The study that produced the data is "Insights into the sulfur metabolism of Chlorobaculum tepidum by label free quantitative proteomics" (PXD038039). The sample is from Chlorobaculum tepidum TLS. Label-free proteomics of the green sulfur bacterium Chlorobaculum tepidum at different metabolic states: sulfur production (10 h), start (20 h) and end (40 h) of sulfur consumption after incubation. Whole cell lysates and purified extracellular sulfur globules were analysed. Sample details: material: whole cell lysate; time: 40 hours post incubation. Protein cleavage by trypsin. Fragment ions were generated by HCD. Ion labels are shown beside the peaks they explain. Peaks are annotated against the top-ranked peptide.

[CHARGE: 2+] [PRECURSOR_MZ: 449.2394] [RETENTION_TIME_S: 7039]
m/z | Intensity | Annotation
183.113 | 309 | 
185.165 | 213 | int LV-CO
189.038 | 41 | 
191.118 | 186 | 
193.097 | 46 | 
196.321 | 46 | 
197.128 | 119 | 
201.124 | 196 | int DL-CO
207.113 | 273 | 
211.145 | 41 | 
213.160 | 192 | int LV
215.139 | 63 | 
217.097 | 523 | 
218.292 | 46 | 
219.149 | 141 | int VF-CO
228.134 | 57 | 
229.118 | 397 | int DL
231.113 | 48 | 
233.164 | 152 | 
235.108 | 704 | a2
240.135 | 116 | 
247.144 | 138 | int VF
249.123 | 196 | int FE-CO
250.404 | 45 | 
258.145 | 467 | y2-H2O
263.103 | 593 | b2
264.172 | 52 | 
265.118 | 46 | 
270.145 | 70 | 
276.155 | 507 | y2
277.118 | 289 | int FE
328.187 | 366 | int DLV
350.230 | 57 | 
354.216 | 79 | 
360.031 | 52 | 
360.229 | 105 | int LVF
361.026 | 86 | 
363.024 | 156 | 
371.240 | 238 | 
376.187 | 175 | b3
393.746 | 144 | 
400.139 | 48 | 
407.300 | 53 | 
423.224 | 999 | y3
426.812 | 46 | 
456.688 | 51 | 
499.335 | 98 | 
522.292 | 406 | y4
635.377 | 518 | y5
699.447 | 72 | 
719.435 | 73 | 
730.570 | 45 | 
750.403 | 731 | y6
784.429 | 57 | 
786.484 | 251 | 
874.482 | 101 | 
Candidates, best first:
* FDLVFEK (0.99)
Elemental formula: C44H64N8O12
Calculated mass: 896.4644 Da
Precursor error: -0.1 ppm
Backbone bonds with an ion: 5 of 6
Measured neutral mass: 896.464 Da
Order taken from the database: E6-K7